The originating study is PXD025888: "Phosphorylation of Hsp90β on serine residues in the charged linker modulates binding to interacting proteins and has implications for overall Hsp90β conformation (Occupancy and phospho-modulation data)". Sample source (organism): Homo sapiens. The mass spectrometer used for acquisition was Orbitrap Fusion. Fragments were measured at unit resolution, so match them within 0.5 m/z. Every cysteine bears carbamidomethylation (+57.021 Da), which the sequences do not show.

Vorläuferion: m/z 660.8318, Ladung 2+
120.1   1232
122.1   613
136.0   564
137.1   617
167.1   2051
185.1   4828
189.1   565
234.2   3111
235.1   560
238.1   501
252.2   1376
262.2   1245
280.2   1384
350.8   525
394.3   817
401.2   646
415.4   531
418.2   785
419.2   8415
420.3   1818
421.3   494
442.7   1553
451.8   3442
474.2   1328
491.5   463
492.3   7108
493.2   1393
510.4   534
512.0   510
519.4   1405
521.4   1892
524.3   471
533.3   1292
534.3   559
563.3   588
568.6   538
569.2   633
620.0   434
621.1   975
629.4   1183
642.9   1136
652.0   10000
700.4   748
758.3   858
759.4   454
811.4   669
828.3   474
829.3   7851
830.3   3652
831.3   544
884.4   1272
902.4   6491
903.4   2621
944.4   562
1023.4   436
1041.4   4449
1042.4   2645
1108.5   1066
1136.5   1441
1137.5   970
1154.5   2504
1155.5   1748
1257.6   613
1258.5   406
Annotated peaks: 185.1 is y1 +R[Label:13C(6)15N(4)], 419.2 is y3 +YA, 534.3 is y4 +D, 758.3 is y6 +HS, 829.3 is y7 +A, 415.4 is y7++, 944.4 is y8 +D, 1041.4 is y9 +P, 521.4 is y9++, 1154.5 is y10 +L, 280.2 is b2 +R[Label:13C(6)15N(4)]L, 492.3 is b4 +PD, 563.3 is b5 +A, 700.4 is b6 +H, 350.8 is b6++, 394.3 is b7++ +S, 902.4 is b8 +D, 451.8 is b8++, 533.3 is b9++ +Y, 1136.5 is b10 +A, 167.1 is y1-H2O, 238.1 is y2-H2O, 401.2 is y3-H2O, 811.4 is y7-H2O, 1023.4 is y9-H2O, 262.2 is b2-H2O, 474.2 is b4-H2O, 884.4 is b8-H2O, 252.2 is a2, 1108.5 is a10, 652.0 is parent-H2O++, 136.0 is Y immonium, 420.3 is y3 iso1, 493.2 is b4 iso1, 830.3 is y7 iso1, 903.4 is b8 iso1, 1042.4 is y9 iso1, 1155.5 is y10 iso1
Best match: R[Label:13C(6)15N(4)]LPDAHSDYAR[Label:13C(6)15N(4)] - 99%
Theoretical neutral mass: 1319.6485 Da
Mass error: +0.4 ppm
Intensity explained: 81%
Cleavages seen: 10 of 10
Protein: RNA-binding protein 14 (RBM14, Q96PK6)
Species: Homo sapiens
Order not shown by the fragments: none